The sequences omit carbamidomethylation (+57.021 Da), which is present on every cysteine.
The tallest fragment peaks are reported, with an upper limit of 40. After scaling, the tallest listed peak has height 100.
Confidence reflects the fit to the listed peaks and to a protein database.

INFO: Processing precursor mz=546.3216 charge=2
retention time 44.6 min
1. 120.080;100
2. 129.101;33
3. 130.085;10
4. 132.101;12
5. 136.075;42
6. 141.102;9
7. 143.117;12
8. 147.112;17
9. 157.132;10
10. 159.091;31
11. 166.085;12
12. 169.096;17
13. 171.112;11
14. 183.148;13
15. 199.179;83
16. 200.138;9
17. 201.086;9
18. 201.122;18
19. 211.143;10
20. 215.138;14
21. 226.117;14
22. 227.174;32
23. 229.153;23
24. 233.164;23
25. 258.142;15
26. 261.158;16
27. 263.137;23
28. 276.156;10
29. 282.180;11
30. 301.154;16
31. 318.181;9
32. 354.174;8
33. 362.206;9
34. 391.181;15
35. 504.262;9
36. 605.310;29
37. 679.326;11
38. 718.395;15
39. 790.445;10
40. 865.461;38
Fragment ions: 120.080 F immonium, 129.101 y1-18, 130.085 y1-17, 147.112 y1, 199.179 a2, 215.138 int IT, 227.174 b2, 233.164 int IF-28, 258.142 y2-18, 261.158 int IF, 276.156 y2, 362.206 int FIT, 391.181 y3, 504.262 y4, 605.310 y5, 718.395 y6, 865.461 y7
Top hit: LIFITLDEK (99%)
PTMs: none
Precursor mass error: +1.1 ppm
Matched intensity: 58%
Bond coverage: 7 of 8
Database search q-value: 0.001
Residues whose order the peaks leave open: none

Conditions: Cleaved with trypsin. MS/MS on Orbitrap Exploris 480, fragmentation by HCD.